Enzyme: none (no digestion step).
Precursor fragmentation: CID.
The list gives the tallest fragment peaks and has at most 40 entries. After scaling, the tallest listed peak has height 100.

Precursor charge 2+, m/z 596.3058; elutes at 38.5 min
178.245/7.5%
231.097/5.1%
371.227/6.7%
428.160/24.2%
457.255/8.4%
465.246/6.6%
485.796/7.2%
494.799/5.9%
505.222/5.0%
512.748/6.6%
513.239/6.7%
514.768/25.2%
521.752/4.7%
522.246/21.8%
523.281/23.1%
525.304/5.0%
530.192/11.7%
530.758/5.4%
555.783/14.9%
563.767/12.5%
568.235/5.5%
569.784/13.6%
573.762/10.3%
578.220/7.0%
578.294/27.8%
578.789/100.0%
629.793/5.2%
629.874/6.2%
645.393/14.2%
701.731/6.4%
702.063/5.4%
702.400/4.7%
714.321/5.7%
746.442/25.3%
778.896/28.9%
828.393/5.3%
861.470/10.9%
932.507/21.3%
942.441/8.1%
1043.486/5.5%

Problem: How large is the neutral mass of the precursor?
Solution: Multiplying (m/z − 1.00728) by 2 gives a neutral mass of 1190.597 Da.

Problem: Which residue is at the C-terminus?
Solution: L/I, leucine or isoleucine.

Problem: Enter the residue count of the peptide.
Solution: The peptide has 11 residues.

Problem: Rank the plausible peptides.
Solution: QMADTGKLNTL
ID confidence: confident, 99%

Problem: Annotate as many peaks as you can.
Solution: 428.160: b4-H2O; 521.752: b10-H2O++; 522.246: b10-NH3++; 530.192: b5-NH3; 530.758: b10++; 645.393: y6; 714.321: b7-H2O; 746.442: y7; 828.393: b8-NH3; 861.470: y8; 932.507: y9; 942.441: b9-NH3; 1043.486: b10-NH3

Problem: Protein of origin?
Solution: Heterogeneous nuclear ribonucleoprotein U (HNRNPU, Q00839), residues 545 to 555.

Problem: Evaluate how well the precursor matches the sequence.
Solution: The m/z should be 596.3055 in theory, so the error is +0.4 ppm.

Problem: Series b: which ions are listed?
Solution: b10.

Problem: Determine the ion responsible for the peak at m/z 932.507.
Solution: Assignment for m/z 932.507: y9, i.e. the last 9 residues (ADTGKLNTL), charge 1+.